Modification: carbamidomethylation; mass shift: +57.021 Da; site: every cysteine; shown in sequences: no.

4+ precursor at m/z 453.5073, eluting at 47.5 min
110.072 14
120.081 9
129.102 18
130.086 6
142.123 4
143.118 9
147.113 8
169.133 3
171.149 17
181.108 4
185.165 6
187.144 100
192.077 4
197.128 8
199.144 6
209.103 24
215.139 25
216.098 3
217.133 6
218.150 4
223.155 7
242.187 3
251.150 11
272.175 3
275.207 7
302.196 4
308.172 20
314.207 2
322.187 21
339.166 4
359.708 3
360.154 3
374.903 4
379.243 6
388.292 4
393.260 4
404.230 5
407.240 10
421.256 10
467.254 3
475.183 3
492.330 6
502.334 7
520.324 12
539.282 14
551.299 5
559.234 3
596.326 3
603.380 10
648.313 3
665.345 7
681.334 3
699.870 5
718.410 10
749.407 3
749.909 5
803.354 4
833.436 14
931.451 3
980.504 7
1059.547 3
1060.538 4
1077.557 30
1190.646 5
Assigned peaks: {"y1 +K": 147.113, "y2 +K": 275.207, "y3 +L": 388.292, "y4 +N": 502.334, "y5 +T": 603.380, "y5^2": 302.196, "y6 +D": 718.410, "y6^2": 359.708, "y7 +D": 833.436, "y8 +F": 980.504, "y9 +P": 1077.557, "y9^2": 539.282, "y10 +L": 1190.646, "y12^2 +AH": 699.870, "y13^2 +V": 749.407, "b2 +TL": 215.139, "b3 +V": 314.207, "y1-18": 129.102, "y1-17": 130.086, "y9-18": 1059.547, "y9-17": 1060.538, "b2-18": 197.128, "a2": 187.144, "internal-VV-28": 171.149, "internal-AH-28": 181.108, "internal-VV": 199.144, "internal-AH": 209.103, "internal-TN": 216.098, "internal-HL-28": 223.155, "internal-LK": 242.187, "internal-HL": 251.150, "internal-VAH": 308.172, "internal-AHL": 322.187, "internal-PFD": 360.154, "internal-VVAH": 407.240, "internal-VAHL": 421.256, "internal-PFDD": 475.183, "immonium H": 110.072, "immonium F": 120.081, "y13^2+i": 749.909}
Rank 1: TLVVAHLPFDDTNLKK
Confidence: high
PTMs: none | Molecular formula: C83H135N21O24 | Calculated monoisotopic mass: 1809.9989 Da | Explained intensity: 80% | Cleavages seen: 13 of 15 | Source protein: Testis-specific serine/threonine-protein kinase 4 (TSSK4, Q6SA08) | Location: 231-246 | Organism: Homo sapiens | Order not fixed by the main ion series: T1-L2, A5-H6

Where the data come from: Sampled organism(s): Homo sapiens. Fragment ions were generated by HCD.